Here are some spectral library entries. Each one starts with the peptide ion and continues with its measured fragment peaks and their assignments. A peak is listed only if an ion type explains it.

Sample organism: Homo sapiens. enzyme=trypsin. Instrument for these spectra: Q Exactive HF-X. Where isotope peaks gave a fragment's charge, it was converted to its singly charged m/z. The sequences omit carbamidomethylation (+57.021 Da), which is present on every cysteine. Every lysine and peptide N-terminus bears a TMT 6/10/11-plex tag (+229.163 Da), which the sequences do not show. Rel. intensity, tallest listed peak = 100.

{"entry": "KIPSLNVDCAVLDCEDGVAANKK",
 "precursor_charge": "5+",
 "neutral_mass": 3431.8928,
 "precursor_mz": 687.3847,
 "peakList": [[133.043,16,"imm. C(cam)"],[230.170,23,"tag ion"],[376.276,22,"y1"],[918.613,23,"y4"],[989.651,59,"y5"],[1111.724,69,"b6"],[1145.740,67,"y7"],[1210.794,31,"b7"],[1260.768,53,"y8"],[1325.819,76,"b8"],[1389.812,25,"y9"],[1457.856,26,"a9"],[1485.850,67,"b9"],[1549.841,27,"y10"],[1556.888,100,"b10"],[1655.956,34,"b11"],[1664.867,36,"y11"],[1777.950,27,"y12"]]}
ID confidence: 0.99

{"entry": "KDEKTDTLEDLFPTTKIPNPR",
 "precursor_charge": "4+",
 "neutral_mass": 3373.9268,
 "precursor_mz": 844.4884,
 "peakList": [[120.081,3,"imm. F"],[175.119,2,"y1"],[230.170,10,"tag ion"],[255.145,2,"y2-17"],[272.172,2,"y2"],[483.267,4,"y4"],[702.455,4,"b2"],[1252.758,21,"y9"],[1399.828,5,"y10"],[1404.831,13,"b6"],[1512.911,7,"y11"],[1748.009,2,"b9"],[1863.033,31,"b10"],[1971.111,4,"y15"],[1976.118,9,"b11"],[2123.187,6,"b12"],[2673.486,3,"y19"],[2779.593,2,"b16"],[2892.675,2,"b17"],[3374.931,100,"parent"]]}
ID confidence: 0.99

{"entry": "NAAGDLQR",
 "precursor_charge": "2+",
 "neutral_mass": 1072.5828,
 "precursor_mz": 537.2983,
 "peakList": [[101.071,6,"imm. Q"],[112.087,5,"imm. R-17"],[158.092,7,"y1-17"],[175.119,43,"y1"],[230.170,47,"tag ion"],[242.150,5,"internal LQ"],[286.151,8,"y2-17"],[316.218,5,"a1"],[344.213,14,"b1"],[387.255,5,"a2"],[415.250,13,"b2"],[416.262,47,"y3"],[486.288,9,"b3"],[543.309,5,"b4"],[641.310,4,"b5-17"],[658.336,75,"b5"],[730.385,7,"y7"],[771.419,11,"b6"],[1073.590,100,"parent"]]}
ID confidence: 0.99

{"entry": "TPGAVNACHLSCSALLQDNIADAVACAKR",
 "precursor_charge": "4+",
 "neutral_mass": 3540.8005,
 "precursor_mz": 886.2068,
 "peakList": [[110.071,100,"imm. H"],[133.043,18,"imm. C(cam)"],[175.119,26,"y1"],[230.170,58,"tag ion"],[331.218,42,"b1"],[556.329,28,"b4"],[655.399,37,"b5"],[769.441,35,"b6"],[834.484,18,"y5"],[840.479,61,"b7"],[972.515,17,"a8"],[1000.509,78,"b8"],[1004.588,98,"y7"],[1109.573,36,"a9"],[1119.616,21,"y8"],[1137.568,74,"b9"],[1190.652,42,"y9"],[1250.653,31,"b10"],[1337.684,30,"b11"],[1417.780,51,"y11"],[1532.806,29,"y12"],[1566.735,25,"b13-18"],[1637.774,37,"b14-18"],[1655.783,29,"b14"],[1660.864,42,"y13"],[1768.867,28,"b15"],[1773.949,49,"y14"],[1887.034,26,"y15"],[1958.070,16,"y16"],[2045.105,19,"y17"],[2205.137,17,"y18"],[2292.165,57,"y19"],[2405.251,22,"y20"]]}
ID confidence: 0.99